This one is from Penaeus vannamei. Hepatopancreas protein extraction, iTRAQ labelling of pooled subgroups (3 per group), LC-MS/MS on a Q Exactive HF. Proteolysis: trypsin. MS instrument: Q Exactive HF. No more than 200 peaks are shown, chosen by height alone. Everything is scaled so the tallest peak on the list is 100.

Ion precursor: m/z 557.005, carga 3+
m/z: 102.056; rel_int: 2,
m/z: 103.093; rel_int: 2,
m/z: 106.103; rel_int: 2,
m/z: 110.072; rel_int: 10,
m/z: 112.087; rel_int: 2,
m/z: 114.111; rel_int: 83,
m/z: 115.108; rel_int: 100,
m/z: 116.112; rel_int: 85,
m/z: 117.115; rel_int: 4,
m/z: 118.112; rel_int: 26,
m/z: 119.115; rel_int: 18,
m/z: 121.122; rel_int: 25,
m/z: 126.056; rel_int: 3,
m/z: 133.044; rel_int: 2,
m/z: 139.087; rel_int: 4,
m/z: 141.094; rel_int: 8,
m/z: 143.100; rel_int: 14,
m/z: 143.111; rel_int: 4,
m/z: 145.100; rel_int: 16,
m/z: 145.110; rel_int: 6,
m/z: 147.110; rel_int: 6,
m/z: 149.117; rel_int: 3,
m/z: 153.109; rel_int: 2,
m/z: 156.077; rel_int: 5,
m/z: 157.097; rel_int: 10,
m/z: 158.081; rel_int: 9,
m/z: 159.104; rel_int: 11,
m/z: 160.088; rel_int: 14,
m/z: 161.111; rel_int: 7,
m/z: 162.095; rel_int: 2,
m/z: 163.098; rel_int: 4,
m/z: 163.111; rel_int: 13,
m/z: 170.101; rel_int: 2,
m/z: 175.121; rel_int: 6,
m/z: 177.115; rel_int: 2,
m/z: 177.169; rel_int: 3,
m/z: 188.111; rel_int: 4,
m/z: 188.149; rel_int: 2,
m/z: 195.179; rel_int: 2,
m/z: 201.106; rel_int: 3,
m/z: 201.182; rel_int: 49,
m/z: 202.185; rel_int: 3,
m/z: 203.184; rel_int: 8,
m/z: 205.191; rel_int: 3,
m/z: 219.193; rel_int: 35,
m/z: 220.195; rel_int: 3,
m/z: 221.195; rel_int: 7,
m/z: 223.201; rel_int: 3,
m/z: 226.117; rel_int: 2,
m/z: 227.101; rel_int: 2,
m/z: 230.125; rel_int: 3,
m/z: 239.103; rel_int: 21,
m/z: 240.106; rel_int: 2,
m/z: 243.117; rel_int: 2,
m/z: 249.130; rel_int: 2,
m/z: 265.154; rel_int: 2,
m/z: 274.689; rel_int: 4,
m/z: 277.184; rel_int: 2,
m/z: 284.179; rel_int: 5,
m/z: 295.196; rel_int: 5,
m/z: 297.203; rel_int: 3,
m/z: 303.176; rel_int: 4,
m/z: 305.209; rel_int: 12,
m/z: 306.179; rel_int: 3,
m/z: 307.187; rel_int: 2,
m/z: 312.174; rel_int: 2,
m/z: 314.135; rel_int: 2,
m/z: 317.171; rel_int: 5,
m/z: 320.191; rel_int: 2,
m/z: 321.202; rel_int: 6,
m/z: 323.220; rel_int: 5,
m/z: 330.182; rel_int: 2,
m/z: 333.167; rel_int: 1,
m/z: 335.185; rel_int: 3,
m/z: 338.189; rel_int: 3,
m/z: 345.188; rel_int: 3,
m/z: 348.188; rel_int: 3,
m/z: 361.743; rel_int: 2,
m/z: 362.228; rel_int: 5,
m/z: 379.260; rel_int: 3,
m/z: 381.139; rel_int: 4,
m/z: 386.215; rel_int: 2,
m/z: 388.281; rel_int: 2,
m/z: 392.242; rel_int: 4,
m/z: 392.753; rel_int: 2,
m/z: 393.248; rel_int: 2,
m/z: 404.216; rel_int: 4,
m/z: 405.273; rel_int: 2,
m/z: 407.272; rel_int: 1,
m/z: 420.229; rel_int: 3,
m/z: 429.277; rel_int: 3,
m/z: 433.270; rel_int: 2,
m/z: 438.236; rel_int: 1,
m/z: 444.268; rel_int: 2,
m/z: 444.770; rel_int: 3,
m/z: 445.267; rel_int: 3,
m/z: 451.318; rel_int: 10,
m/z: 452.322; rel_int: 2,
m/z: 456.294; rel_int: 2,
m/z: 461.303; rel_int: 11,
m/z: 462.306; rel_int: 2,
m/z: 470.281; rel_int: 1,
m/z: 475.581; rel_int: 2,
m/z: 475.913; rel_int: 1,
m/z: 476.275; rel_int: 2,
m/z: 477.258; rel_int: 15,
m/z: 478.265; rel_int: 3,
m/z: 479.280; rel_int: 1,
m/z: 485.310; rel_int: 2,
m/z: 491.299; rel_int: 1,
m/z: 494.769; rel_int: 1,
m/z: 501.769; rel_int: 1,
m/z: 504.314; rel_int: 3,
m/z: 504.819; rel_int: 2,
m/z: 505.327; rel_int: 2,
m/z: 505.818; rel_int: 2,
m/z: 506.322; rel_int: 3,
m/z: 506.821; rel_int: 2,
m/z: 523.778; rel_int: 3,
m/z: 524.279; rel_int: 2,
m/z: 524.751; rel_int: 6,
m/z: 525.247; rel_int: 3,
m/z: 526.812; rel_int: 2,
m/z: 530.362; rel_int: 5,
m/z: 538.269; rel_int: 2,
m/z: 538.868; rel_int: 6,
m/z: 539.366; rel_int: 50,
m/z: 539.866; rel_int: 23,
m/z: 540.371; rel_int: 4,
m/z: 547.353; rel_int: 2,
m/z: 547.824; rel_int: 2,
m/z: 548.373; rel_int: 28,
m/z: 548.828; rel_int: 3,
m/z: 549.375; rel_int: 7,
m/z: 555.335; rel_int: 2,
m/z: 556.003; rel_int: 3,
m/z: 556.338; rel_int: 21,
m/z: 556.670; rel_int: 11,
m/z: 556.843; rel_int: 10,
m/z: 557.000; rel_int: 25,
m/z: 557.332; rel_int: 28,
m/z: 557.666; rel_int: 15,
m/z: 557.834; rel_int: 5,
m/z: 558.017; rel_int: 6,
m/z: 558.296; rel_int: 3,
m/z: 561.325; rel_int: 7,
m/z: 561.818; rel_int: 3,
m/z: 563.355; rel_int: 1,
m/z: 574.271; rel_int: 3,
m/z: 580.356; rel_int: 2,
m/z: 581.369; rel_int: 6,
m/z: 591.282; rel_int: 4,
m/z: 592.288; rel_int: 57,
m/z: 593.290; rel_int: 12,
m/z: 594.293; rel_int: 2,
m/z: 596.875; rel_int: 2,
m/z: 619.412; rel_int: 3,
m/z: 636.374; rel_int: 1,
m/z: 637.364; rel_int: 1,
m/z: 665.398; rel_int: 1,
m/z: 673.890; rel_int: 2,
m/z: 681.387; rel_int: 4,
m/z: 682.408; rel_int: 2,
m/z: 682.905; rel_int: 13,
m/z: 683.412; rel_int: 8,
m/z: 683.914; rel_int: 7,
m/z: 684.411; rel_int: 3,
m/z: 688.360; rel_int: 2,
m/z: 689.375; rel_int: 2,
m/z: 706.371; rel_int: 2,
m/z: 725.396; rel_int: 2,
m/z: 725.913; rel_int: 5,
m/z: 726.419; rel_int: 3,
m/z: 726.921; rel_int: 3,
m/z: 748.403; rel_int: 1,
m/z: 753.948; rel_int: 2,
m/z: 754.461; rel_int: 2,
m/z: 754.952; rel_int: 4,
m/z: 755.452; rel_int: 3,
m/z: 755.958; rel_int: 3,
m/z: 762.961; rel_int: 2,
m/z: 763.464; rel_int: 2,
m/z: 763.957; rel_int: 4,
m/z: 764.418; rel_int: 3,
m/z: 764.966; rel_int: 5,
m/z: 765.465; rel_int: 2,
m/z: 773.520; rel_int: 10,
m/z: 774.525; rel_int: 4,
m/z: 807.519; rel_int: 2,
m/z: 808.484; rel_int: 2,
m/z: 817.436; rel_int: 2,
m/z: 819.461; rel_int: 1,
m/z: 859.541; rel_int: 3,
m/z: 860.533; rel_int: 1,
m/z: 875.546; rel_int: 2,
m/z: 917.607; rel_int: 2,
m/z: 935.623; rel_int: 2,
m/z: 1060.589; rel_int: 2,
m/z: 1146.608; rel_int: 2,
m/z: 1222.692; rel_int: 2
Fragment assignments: 451.32: y1, 548.37: y2, 274.69: y2^2, 323.22: y3^2, 539.37: y4^2, 596.88: y5^2, 477.26: b2, 592.29: b3, 561.33: b5^2, 530.36: y2-H2O, 574.27: b3-H2O, 392.24: a1, 114.11: reporter ion, 115.11: reporter ion, 116.11: reporter ion, 117.12: reporter ion, 118.11: reporter ion, 119.12: reporter ion, 121.12: reporter ion, 393.25: a1 M+1, 452.32: y1 M+1, 478.27: b2 M+1, 539.87: y4^2 M+1, 540.37: y4^2 M+2, 549.38: y2 M+1, 593.29: b3 M+1, 594.29: b3 M+2
Leading candidate: (itraq8)-DGDK(itraq8)PPK(itraq8) 90%
Modified residues: an iTRAQ 8-plex tag on the N-terminus, an iTRAQ 8-plex tag on K4 and an iTRAQ 8-plex tag on K7
Chemical formula: C53[13C]21H125N18[15N]3O21
Matched intensity: 42%
Bond coverage: 5 of 6
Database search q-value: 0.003
Taxon: Penaeus vannamei
Precursor neutral mass: 1667.993 Da
Cleavage: one end was not made by the enzyme
Residues the ladder does not order: D1-G2